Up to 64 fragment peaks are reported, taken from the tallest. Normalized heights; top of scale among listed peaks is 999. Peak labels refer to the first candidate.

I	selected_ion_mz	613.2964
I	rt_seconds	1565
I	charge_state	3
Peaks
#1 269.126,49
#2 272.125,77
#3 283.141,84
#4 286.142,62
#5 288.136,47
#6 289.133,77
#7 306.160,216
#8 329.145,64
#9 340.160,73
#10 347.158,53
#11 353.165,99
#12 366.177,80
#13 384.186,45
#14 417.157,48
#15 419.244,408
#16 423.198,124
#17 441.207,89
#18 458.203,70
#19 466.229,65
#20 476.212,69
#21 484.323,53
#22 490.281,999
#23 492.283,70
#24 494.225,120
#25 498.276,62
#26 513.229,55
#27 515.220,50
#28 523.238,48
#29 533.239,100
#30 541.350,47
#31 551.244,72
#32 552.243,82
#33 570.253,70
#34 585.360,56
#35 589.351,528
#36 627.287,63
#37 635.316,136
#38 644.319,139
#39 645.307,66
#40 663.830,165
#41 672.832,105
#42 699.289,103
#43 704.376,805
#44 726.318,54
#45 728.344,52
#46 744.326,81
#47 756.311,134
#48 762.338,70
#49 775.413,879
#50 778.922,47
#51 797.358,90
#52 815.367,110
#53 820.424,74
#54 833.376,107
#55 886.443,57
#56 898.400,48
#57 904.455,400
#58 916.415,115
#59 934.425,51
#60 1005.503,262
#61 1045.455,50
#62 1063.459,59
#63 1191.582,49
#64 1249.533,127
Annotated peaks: y4 (490.28) | y7 (775.41) | y6 (704.38) | y5 (589.35) | y3 (419.24) | y8 (904.46) | y9 (1005.50) | y2 (306.16) | y14-18^2+ (663.83) | y13^2+ (644.32) | y13-18^2+ (635.32) | b14 (1249.53) | b5 (494.23) | b11-18 (916.42) | b10-18 (815.37) | b10 (833.38) | y14^2+ (672.83) | b6-18 (533.24) | int PGGA (283.14) | b9-18 (744.33) | b3-18 (272.13) | y2-17 (289.13) | b6 (551.24) | b9 (762.34) | b5-18 (476.21) | a5 (466.23) | b4-18 (329.15) | int ADV (286.14) | b12 (1063.46) | y8-18 (886.44) | int PGGATE (513.23) | b4 (347.16) | b11 (934.43) | b12-18 (1045.46) | int GPGG (269.13) | int PGGAT (384.19)
Peptide call: TSTGFGPGGATEADVALMR (0.99)
Modifications: none
Calculated mass: 1836.8676 Da
Explained intensity: 78%
Organism: Myxococcus xanthus
Neutral mass: 1836.867 Da
Order taken from the database: T1-G4, P7-G9, M18-R19

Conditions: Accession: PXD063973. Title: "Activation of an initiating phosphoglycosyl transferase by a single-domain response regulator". The biological source of the sample is Myxococcus xanthus DK 1622. Experimental condition: strain: DK1622 background; material: cells. Proteins were subjected to digestion with trypsin. Instrument: Orbitrap Exploris 480 (fragmentation by HCD).